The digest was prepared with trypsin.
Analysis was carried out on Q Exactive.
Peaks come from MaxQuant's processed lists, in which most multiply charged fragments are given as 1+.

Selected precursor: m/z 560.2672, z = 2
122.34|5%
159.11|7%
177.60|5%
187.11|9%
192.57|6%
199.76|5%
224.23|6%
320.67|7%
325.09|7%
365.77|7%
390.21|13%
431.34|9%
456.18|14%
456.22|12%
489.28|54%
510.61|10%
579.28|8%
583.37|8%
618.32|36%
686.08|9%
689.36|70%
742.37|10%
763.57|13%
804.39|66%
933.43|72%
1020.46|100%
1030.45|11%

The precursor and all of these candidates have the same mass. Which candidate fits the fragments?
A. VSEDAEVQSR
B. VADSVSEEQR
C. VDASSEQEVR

The answer is A. The b and y ions that match come to 8 for A, 1 for B and 1 for C.

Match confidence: very strong, 99%
Labelled peaks: [(1020.46, "y9"), (933.43, "y8"), (689.36, "y6"), (804.39, "y7"), (489.28, "y4"), (618.32, "y5"), (390.21, "y3"), (187.11, "b2"), (159.11, "a2")]